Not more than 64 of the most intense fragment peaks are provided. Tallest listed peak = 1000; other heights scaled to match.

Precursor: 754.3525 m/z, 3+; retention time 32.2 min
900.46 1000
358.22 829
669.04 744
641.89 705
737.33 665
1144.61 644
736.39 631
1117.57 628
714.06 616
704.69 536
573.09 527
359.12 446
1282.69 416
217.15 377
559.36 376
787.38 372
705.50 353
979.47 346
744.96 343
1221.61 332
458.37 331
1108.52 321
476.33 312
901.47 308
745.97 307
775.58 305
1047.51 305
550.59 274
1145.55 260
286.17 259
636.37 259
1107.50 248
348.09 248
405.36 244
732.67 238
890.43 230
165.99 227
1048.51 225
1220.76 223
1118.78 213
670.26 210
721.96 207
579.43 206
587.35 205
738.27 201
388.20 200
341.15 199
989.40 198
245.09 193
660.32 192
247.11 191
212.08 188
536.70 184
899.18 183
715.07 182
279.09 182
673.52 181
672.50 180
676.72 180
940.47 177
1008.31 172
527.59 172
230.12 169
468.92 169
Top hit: VM[Oxidation]TKPIDDSNPFYTYDPNK (confident)
Chemical formula: C101H149N23O34S
Precursor error: -0.1 ppm
Matched intensity: 37%
Bonds covered: 10 of 18
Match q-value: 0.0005
Observed mass: 2260.036 Da
Order not fixed by the main ion series: V1-M2, P5-D8, S9-N10, Y15-D16, P17-K19
Peak assignments: 247.11 b(2) | 341.15 y(3)-NH3 | 348.09 b(3) | 358.22 y(3) | 476.33 b(4) | 559.36 b(10)^2+ | 573.09 y(9)^2+ | 636.37 y(5) | 672.50 b(12)-H2O^2+ or y(17)^3+ | 673.52 y(11)^2+ | 737.33 y(6) | 738.27 y(6) isotope | 900.46 y(7) | 901.47 y(7) isotope | 1008.31 y(17)^2+ | 1047.51 y(8) | 1048.51 y(8) isotope | 1117.57 b(10) | 1144.61 y(9) | 1145.55 y(9) isotope

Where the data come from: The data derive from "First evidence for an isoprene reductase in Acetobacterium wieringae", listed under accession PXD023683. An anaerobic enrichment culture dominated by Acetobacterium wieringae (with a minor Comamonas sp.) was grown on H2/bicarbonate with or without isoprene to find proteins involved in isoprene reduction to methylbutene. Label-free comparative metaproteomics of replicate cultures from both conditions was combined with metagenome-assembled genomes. The sample: organism: enrichment culture (Acetobacterium wieringae and Comamonas sp.); material: cells; medium: H2/bicarbonate minimal medium; treatment: no isoprene; time: 10 days. The protease here was trypsin. Instrument used: Orbitrap Fusion Lumos. Fragmentation used: HCD. MS2 resolution: low (0.5 m/z tolerance).